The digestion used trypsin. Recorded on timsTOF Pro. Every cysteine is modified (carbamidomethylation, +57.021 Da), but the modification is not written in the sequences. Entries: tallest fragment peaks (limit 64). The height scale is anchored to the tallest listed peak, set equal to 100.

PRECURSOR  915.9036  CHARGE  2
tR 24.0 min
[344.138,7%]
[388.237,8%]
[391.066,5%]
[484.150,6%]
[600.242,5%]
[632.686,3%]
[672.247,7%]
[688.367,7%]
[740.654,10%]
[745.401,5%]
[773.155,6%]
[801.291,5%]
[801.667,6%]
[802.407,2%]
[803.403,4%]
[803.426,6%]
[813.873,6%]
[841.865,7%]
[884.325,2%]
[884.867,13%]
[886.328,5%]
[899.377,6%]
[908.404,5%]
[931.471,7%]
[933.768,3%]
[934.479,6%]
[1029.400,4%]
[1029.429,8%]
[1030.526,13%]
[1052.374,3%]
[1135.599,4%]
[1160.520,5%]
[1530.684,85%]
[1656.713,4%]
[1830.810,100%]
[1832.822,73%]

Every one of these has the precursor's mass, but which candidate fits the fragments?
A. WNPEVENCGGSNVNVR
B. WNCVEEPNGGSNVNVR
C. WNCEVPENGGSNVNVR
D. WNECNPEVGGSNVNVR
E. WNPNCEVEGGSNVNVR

E fits best. Per candidate, the matched b and y ions number 7 for A, 7 for B, 7 for C, 9 for D and 11 for E.

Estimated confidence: high, 90%
Matched peaks:
- y3, 388.237
- internal PNCEV, 600.242
- b5, 672.247
- y6, 688.367
- y7, 745.401
- b6, 801.291
- y8, 802.407
- y15-H2O²⁺, 813.873
- y9, 931.471
- b8, 1029.400
- y10, 1030.526
- y14, 1530.684
- b15, 1656.713
- parent, 1830.810